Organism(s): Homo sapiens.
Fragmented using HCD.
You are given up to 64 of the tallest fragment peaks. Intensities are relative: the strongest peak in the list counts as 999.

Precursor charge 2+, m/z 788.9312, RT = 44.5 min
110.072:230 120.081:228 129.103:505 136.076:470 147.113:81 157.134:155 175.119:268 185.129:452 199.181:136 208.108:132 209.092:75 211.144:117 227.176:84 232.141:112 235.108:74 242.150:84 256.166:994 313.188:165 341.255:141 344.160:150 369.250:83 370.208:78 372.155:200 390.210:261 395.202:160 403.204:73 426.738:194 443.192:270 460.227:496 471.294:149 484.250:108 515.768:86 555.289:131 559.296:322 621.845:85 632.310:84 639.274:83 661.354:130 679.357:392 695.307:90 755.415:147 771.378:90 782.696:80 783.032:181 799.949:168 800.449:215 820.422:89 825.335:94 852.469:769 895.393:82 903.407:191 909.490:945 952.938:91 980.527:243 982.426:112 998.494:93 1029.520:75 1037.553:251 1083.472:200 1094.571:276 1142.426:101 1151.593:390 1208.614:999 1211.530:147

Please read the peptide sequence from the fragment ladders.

Given a precursor m/z of 788.9312 and a charge of 2+, the neutral mass equals 1575.848 Da.

y ions: C-terminus first, starting mass water plus a proton (19.018):
y1 175.119: +156.101 = R
y2 232.141: +57.022 = G
y(n) 403.204: +171.063 = a gap (could be G + N, in either order)
y(n) 460.227: +57.023 = G
y(n) 559.296: +99.069 = V
y(n) 755.415: +196.119 = a gap (could be P + V, in either order)
y(n) 852.469: +97.054 = P
y(n) 909.490: +57.021 = G
y(n) 980.527: +71.037 = A
y(n) 1037.553: +57.026 = G
y(n) 1094.571: +57.018 = G
y(n) 1151.593: +57.022 = G
y(n) 1208.614: +57.021 = G
Last y ion to whole peptide (MH+): 368.24 = a gap of unknown composition

b series, read from the N-terminus, beginning at a proton (1.007):
b2 185.129: +184.122 = a gap (could be A + L/I, in either order)
b3 256.166: +71.037 = A
b4 369.250: +113.084 = L/I

From these steps alone: [184.122]ALGGGGAGP[196.119]VG[171.063]GR. L = Leu or Ile.

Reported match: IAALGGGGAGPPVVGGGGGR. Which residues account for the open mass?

IA accounts for the 184.122 gap (calc. 184.121).
PV accounts for the 196.119 gap (calc. 196.121).
GGG accounts for the 171.063 gap (calc. 171.064).
Total: 1575.848 Da calculated, 1575.848 Da from the precursor.

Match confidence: near certain
Annotation: 157.134 = a2+, 175.119 = y1+, 185.129 = b2+, 232.141 = y2+, 242.150 = int ALG, 256.166 = b3+, 313.188 = int AALG, 341.255 = a4+, 369.250 = b4+, 403.204 = y5+, 426.738 = y10++, 460.227 = y6+, 559.296 = y7+, 661.354 = y17++, 755.415 = y9+, 852.469 = y10+, 909.490 = y11+, 980.527 = y12+, 1037.553 = y13+, 1094.571 = y14+, 1151.593 = y15+, 1208.614 = y16+